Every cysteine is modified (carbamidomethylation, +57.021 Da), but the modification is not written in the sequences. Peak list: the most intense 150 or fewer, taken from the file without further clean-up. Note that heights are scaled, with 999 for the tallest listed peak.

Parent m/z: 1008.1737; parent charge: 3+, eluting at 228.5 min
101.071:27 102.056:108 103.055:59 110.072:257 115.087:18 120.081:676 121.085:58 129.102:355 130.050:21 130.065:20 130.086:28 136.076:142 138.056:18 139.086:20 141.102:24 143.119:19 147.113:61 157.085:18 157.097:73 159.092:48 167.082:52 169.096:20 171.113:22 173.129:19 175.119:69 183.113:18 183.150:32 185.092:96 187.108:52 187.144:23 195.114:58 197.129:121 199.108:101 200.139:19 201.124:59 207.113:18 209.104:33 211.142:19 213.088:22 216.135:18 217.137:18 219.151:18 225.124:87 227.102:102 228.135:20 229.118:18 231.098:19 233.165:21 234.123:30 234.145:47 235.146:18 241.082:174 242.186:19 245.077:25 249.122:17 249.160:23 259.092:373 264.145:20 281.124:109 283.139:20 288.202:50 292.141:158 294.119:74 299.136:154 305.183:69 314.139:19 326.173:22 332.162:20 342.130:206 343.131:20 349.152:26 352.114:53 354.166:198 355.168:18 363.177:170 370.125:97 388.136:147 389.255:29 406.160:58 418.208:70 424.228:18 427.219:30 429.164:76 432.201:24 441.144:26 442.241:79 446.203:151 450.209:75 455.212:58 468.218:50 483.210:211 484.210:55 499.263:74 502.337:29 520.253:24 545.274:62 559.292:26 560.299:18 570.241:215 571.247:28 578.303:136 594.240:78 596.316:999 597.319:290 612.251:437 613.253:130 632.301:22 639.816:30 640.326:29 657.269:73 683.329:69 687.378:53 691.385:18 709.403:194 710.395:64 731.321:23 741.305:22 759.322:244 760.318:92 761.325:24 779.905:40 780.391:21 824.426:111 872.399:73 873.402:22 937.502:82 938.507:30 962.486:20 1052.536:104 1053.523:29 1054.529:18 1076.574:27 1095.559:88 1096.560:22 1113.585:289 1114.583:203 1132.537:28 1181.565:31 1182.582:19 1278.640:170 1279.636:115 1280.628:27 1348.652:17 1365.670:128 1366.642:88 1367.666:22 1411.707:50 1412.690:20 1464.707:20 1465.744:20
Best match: [Gln->pyro-Glu]-QLEEEFLKIPSNFVSPEDLDIPGHASK (confidence 99%)
Calculated mass: 3021.4971 Da | Bond coverage: 22 of 26 | Source protein: Tyrosine-protein phosphatase non-receptor type 7 (PTPN7, P35236) | Position in protein: 96-122 | Taxon: Homo sapiens | Precursor neutral mass: 3021.499 Da
Annotation:
m/z 147.113: y1
m/z 234.145: y2
m/z 305.183: y3
m/z 442.241: y4
m/z 499.263: y5
m/z 596.316: y6
m/z 709.403: y7
m/z 824.426: y8
m/z 937.502: y9
m/z 1052.536: y10
m/z 1181.565: y11
m/z 1278.640: y12
m/z 639.816: y12^2+
m/z 1365.670: y13
m/z 683.329: y13^2+
m/z 225.124: b2
m/z 354.166: b3
m/z 483.210: b4
m/z 612.251: b5
m/z 759.322: b6
m/z 872.399: b7
m/z 1113.585: b9
m/z 1411.707: b12
m/z 779.905: b13^2+
m/z 129.102: y1-H2O
m/z 130.086: y1-NH3
m/z 216.135: y2-H2O
m/z 424.228: y4-H2O
m/z 578.303: y6-H2O
m/z 691.385: y7-H2O
m/z 1348.652: y13-NH3
m/z 207.113: b2-H2O
m/z 594.240: b5-H2O
m/z 741.305: b6-H2O
m/z 1095.559: b9-H2O
m/z 640.326: b11-H2O^2+
m/z 197.129: a2
m/z 326.173: a3
m/z 455.212: a4
m/z 731.321: a6
m/z 157.097: internal PS-CO
m/z 167.082: internal PS-H2O
m/z 169.096: internal VS-H2O
m/z 183.150: internal IP-CO
m/z 185.092: internal PS
m/z 187.108: internal VS
m/z 199.108: internal PE-CO
m/z 201.124: internal DL-CO
m/z 209.104: internal HA
m/z 211.142: internal IP
m/z 227.102: internal PE
m/z 229.118: internal DL
m/z 231.098: internal EE-CO
m/z 241.082: internal EE-H2O
m/z 242.186: internal LK
m/z 245.077: internal ED
m/z 259.092: internal EE
m/z 281.124: internal PSN-H2O
m/z 292.141: internal PGH
m/z 299.136: internal PSN
m/z 342.130: internal PED
m/z 349.152: internal SNF
m/z 363.177: internal PGHA
m/z 370.125: internal EEE-H2O
m/z 388.136: internal EEE
m/z 389.255: internal FLK
m/z 406.160: internal EEF
m/z 429.164: internal SPED
m/z 446.203: internal PSNF
m/z 450.209: internal PGHAS
m/z 502.337: internal FLKI
m/z 545.274: internal PSNFV
m/z 570.241: internal PEDLD
m/z 632.301: internal PSNFVS
m/z 101.071: Q immonium
m/z 102.056: E immonium
m/z 110.072: H immonium
m/z 120.081: F immonium
m/z 121.085: F immonium M+1
m/z 235.146: y2 M+1
m/z 343.131: internal PED M+1
m/z 355.168: b3 M+1
m/z 484.210: b4 M+1
m/z 571.247: internal PEDLD M+1
m/z 597.319: y6 M+1
m/z 613.253: b5 M+1
m/z 873.402: b7 M+1
m/z 938.507: y9 M+1
m/z 1096.560: b9-H2O M+1
m/z 1114.583: b9 M+1
m/z 1279.636: y12 M+1
m/z 1280.628: y12 M+2

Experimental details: The sample derives from Homo sapiens. Experimental condition: material: peripheral blood mononuclear cells; treatment: inflammatory stimulation; extract: cytoplasmic protein fraction; method: Q Exactive, shotgun LC-MS/MS. Proteolysis was carried out with trypsin. The fragmentation method was HCD.